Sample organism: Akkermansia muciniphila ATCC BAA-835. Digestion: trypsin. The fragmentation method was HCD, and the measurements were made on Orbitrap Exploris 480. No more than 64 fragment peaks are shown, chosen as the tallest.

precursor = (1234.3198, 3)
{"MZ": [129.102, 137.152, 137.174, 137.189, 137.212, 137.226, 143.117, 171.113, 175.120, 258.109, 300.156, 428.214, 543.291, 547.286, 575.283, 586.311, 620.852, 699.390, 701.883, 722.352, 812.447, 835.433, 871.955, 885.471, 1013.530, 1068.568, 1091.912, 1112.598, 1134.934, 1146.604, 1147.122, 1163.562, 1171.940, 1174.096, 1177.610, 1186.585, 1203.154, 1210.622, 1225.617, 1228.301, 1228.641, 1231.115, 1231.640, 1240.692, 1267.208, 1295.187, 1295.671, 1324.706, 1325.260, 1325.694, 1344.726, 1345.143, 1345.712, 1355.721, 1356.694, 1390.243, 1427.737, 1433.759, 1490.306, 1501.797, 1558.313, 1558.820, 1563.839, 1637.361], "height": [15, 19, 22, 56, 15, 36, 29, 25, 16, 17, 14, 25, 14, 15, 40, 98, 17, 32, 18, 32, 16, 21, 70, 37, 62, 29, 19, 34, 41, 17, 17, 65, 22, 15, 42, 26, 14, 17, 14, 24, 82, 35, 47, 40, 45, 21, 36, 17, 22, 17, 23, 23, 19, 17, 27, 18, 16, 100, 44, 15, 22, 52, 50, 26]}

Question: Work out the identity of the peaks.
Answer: y1 at 175.120, y5 at 586.311, y6 at 699.390, y7 at 885.471, y8 at 1013.530, y9 at 1112.598, y10 at 1240.692, y10++ at 620.852, y11 at 1355.721, y18++ at 1068.568, y19++ at 1146.604, y20++ at 1203.154, y21++ at 1267.208, y22++ at 1324.706, y23++ at 1390.243, y24++ at 1433.759, y25++ at 1490.306, y26++ at 1563.839, y27++ at 1637.361, y29+++ at 1177.610, b2 at 171.113, b3 at 300.156, b4 at 428.214, b5 at 575.283, b6 at 722.352, b7 at 835.433, b21++ at 1231.115, b22++ at 1295.187, b23++ at 1344.726, b25++ at 1501.797, b26++ at 1558.313, a2 at 143.117, a5 at 547.286, precursor-H2O+++ at 1228.301, precursor-NH3+++ at 1228.641, int(EQ) at 258.109, b26++ 13C at 1558.820

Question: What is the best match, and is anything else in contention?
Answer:
- AVEQFFISMDKLRPQALEEIDKVQWLPAWGR [almost certain]